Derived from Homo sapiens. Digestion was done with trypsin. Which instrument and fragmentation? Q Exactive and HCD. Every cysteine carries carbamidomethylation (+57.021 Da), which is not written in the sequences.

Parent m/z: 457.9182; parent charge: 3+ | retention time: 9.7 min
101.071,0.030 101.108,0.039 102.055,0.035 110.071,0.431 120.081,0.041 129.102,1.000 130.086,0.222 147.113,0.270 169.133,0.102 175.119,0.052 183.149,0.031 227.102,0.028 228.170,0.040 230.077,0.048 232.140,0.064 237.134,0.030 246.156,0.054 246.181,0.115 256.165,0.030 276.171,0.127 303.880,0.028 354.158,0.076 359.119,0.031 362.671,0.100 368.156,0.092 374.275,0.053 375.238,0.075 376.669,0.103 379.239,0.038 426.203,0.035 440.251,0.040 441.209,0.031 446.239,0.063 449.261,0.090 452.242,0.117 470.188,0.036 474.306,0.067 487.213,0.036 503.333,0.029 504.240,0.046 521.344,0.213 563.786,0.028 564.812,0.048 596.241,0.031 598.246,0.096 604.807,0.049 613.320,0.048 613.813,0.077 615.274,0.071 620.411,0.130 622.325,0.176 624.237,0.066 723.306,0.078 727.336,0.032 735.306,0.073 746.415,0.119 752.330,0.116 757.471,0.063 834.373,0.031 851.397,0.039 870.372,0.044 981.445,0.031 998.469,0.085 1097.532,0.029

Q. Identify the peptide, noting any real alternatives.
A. KDNEQHVFKVK (99%)

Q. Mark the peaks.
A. 129.102 y1-H2O, 110.071 H immonium, 147.113 y1, 130.086 y1-NH3, 521.344 y4, 622.325 y10++, 620.411 y5, 276.171 int. FK, 452.242 p-NH3+++, 752.330 b6, 246.181 y2, 376.669 b6++, 598.246 b5-NH3, 368.156 b6-NH3++, 998.469 b8, 613.813 y10-NH3++, 375.238 int. VFK, 735.306 b6-NH3, 615.274 b5, 474.306 int. VFKV, 757.471 y6, 374.275 y3, 604.807 b10-NH3++, 564.812 y9++, 230.077 int. DN, 613.320 b10++, 120.081 F immonium, 228.170 y2-H2O, 101.108 a1, 851.397 b7, 379.239 y6++, 487.213 b4, 470.188 b4-NH3, 426.203 b7++, 102.055 E immonium, 981.445 b8-NH3, 359.119 int. DNE, 834.373 b7-NH3, 101.071 Q immonium, 237.134 int. HV, 503.333 y4-H2O, 227.102 b2-NH3, 563.786 b9++

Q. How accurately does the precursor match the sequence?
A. Computed m/z 457.9175, giving +1.5 ppm error.

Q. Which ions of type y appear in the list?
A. y1, y2, y3, y4, y5, y6, y9 and y10.

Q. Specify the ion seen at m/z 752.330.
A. m/z 752.330 is due to b6, that is, the first 6 residues (KDNEQH), charge 1+.